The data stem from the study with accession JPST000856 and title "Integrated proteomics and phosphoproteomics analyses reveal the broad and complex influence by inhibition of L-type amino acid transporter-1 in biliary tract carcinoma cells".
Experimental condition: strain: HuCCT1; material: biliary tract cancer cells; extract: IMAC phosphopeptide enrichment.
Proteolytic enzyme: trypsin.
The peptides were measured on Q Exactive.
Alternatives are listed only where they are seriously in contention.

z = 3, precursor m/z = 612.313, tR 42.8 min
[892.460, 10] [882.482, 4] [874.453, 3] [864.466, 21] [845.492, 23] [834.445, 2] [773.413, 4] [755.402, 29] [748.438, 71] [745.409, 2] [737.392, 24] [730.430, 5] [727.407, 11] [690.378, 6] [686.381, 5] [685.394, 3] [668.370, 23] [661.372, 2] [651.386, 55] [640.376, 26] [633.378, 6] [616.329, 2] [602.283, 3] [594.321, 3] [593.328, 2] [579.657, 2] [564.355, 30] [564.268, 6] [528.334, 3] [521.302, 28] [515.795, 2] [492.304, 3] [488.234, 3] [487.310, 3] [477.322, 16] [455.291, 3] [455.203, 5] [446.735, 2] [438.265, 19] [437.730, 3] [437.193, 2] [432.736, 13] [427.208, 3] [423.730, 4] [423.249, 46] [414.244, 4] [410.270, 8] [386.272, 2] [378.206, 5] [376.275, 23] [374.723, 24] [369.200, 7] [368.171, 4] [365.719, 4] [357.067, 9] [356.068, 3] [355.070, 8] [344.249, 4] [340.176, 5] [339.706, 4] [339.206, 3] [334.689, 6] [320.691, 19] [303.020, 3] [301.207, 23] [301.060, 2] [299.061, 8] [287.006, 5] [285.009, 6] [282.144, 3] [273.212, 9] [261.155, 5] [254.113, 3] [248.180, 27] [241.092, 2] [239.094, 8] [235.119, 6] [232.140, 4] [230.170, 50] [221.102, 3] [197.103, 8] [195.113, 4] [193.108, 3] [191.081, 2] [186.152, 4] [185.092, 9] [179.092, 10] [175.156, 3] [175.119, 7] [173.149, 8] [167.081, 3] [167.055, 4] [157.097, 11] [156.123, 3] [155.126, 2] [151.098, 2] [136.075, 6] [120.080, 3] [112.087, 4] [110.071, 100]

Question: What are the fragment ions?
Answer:
* 376.275 = y1
* 477.322 = y2
* 564.355 = y3
* 651.386 = y4
* 748.438 = y5
* 374.723 = y5++
* 845.492 = y6
* 423.249 = y6++
* 301.207 = b1
* 438.265 = b2
* 633.378 = y4-H2O
* 730.430 = y5-H2O
* 365.719 = y5-H2O++
* 414.244 = y6-H2O++
* 521.302 = b3-H3PO4
* 261.155 = b3-H3PO4++
* 668.370 = b4-H3PO4
* 334.689 = b4-H3PO4++
* 755.402 = b5-H3PO4
* 378.206 = b5-H3PO4++
* 892.460 = b6-H3PO4
* 446.735 = b6-H3PO4++
* 273.212 = a1
* 410.270 = a2
* 579.657 = precursor-H3PO4+++
* 157.097 = int. PS-CO
* 167.081 = int. PS-H2O
* 185.092 = int. PS
* 195.113 = int. PP
* 235.119 = int. HP
* 282.144 = int. PPS
* 110.071 = imm(H)
* 120.080 = imm(F)
* 230.170 = whole tag

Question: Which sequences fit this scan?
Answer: (+229.16)-AHT(+79.97)FSHPPSSTK(+229.16) (fairly high, 85%); alternatively (+229.16)-AHTFS(+79.97)HPPSSTK(+229.16) (very low, 10%)

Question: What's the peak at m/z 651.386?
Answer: m/z 651.386: y4, the last 4 residues (SSTK), charge 1+.